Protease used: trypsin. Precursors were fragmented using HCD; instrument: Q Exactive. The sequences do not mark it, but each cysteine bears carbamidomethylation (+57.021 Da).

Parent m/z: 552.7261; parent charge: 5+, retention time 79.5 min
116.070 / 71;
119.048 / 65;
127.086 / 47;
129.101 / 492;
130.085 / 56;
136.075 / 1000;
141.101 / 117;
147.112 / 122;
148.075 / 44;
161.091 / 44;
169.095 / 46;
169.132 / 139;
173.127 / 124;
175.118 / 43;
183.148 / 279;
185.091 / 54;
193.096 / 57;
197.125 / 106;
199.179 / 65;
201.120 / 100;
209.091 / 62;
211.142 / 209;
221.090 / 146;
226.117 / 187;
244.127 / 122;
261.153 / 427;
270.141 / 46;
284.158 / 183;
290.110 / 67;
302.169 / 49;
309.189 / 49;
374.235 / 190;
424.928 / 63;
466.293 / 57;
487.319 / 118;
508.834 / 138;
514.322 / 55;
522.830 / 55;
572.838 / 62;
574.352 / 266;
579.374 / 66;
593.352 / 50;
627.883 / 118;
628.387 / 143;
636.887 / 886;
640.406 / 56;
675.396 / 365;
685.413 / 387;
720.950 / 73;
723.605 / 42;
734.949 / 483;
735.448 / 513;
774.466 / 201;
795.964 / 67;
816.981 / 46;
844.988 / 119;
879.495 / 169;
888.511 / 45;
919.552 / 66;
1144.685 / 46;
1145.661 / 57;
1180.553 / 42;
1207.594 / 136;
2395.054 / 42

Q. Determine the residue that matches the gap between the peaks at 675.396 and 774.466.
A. gap=99.070; residue=valine (V); residue mass=99.068

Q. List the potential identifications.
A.
1. KGPAPKRPVIIDPVYGSPLVTSLINK	0.99

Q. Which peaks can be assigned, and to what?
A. 129.10 -> y1-H2O+ | 130.09 -> y1-NH3+ | 136.08 -> immonium Y | 147.11 -> y1+ | 169.10 -> b2-NH3+ | 169.13 -> int(PV-CO) | 173.13 -> int(VT-CO) | 183.15 -> int(PL-CO) | 185.09 -> int(SP) | 193.10 -> int(YG-CO) | 197.13 -> int(PV) | 201.12 -> int(VT) | 211.14 -> int(PL) | 221.09 -> int(YG) | 226.12 -> int(GPA) | 244.13 -> y2-NH3+ | 261.15 -> y2+ | 284.16 -> int(TSL-H2O) | 302.17 -> int(TSL) | 374.24 -> y3+ | 424.93 -> b12+++ | 466.29 -> b9++ | 487.32 -> y4+ | 514.32 -> b10-NH3++ | 522.83 -> b10++ | 574.35 -> y5+ | 579.37 -> b11++ | 627.88 -> b12-H2O++ | 628.39 -> b12-H2O++ isotope | 636.89 -> b12++ | 675.40 -> y6+ | 685.41 -> b13++ | 734.95 -> b14++ | 735.45 -> b7+ | 774.47 -> y7+ | 844.99 -> b16++ | 879.50 -> b17-H2O++ | 888.51 -> b17++

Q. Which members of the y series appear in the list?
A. y1, y2, y3, y4, y5, y6 and y7.